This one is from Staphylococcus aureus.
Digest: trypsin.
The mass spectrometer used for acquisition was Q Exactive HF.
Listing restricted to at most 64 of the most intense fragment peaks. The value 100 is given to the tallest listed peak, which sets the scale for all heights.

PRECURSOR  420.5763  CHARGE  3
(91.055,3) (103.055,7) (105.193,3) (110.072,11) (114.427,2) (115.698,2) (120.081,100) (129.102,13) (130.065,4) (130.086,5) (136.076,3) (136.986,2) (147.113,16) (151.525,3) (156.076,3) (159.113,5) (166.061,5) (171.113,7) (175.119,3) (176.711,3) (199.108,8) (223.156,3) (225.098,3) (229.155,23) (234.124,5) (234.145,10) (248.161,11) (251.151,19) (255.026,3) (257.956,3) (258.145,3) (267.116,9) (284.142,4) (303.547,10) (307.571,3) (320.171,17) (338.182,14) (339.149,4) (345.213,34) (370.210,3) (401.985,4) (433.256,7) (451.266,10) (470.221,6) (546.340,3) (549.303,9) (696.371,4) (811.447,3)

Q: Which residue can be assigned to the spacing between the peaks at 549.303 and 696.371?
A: The separation is 147.068, consistent with phenylalanine (F) at residue mass 147.068.

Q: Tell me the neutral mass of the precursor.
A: 1258.707 Da, found by subtracting 1.00728 from the m/z and multiplying the difference by 3.

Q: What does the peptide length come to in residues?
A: Peptide length = 11 residues.

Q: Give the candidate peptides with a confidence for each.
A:
1. IHSILFGFPTK, 99%

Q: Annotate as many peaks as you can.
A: immonium H (110.072) | immonium F (120.081) | y1-H2O+ (129.102) | y1-NH3+ (130.086) | y1+ (147.113) | PT-CO internal (171.113) | PT internal (199.108) | a2+ (223.156) | HS internal (225.098) | y2+ (248.161) | b2+ (251.151) | b3-H2O+ (320.171) | b3+ (338.182) | y3+ (345.213) | b4-H2O+ (433.256) | b4+ (451.266) | b5-H2O+ (546.340) | y5+ (549.303) | y6+ (696.371)

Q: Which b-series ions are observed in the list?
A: b2, b3 and b4.

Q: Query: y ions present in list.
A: y1, y2, y3, y5 and y6.